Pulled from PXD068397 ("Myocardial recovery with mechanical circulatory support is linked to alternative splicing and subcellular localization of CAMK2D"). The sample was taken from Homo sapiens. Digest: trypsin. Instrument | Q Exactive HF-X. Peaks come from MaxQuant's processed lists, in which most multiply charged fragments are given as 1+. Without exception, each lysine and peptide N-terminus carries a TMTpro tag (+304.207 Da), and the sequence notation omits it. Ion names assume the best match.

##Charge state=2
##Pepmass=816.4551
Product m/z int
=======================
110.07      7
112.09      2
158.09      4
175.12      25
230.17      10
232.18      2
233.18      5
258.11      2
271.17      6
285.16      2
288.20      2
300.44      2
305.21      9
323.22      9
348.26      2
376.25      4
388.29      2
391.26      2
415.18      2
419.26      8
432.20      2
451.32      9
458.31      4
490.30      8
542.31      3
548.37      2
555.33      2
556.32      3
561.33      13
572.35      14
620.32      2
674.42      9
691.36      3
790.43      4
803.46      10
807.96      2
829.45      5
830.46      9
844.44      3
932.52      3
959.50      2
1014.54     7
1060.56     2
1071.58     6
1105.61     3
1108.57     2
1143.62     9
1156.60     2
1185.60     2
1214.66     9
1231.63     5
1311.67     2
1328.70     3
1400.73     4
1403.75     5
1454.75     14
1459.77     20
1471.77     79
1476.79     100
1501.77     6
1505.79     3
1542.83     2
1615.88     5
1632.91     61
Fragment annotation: y1 +R at 175.12, y2 +L at 288.20, y4 +GL at 458.31, y5 +N at 572.35, y7 +QE at 829.45, y9 +LE at 1071.58, b1 +N at 419.26, b2 +A at 490.30, b3 +A at 561.33, b4 +L at 674.42, b5 +E at 803.46, b7 +QE at 1060.56, b9 +NG at 1231.63, y1-NH3 at 158.09, y5-NH3 at 555.33, b8-H2O at 1156.60, a1 at 391.26, NGL internal at 285.16, Imm-R-NH3 at 112.09, intact tag at 305.21
Interpretation: NAALEQENGLLR - 0.99
PTMs: only the fixed ones
Monoisotopic mass: 1630.8963 Da
Mass error: -0.4 ppm
Share of listed intensity explained: 23%
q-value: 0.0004
Protein: TSC22 domain family protein 4 (TSC22D4, Q9Y3Q8)
Protein positions: 355-366
Species: Homo sapiens
Observed mass: 1630.896 Da
Stretches of unproven order: Q6-E7